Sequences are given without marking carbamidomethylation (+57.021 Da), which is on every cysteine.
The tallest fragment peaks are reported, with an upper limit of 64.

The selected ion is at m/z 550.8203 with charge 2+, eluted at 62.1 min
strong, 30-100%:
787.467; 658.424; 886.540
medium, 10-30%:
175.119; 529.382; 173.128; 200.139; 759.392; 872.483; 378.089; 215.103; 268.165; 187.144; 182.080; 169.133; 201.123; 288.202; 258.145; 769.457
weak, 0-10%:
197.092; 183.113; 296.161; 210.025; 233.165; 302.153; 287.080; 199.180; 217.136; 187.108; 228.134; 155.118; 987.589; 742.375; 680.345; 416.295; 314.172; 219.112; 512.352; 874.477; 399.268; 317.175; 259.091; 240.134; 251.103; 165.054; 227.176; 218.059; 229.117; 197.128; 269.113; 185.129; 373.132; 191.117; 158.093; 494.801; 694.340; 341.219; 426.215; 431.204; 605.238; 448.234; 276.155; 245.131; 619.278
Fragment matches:
175.119	y1 +R
288.202	y2 +L
416.295	y3 +K
529.382	y4 +L
658.424	y5 +E
787.467	y6 +E
886.540	y7 +V
987.589	y8 +T
215.103	b2 +(+42.01)-AT
314.172	b3 +V
158.093	y1-NH3
399.268	y3-NH3
512.352	y4-NH3
769.457	y6-H2O
197.092	b2-H2O
296.161	b3-H2O
187.108	a2
173.128	int(TV-CO)
183.113	int(TV-H2O)
201.123	int(TV)
229.117	int(VE)
259.091	int(EE)
Assignment: (+42.01)-ATVEELKLR (99%)
Modifications: acetylation on the N-terminus; Elemental formula: C48H85N13O16; Calculated monoisotopic mass: 1099.6237 Da; Precursor error: +2.1 ppm; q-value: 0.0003; Order not shown by the fragments: none

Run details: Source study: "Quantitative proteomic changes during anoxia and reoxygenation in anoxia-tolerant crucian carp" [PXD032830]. Conditions of this sample: organism: Carassius carassius. Proteins were subjected to digestion with trypsin. Which instrument? Q Exactive.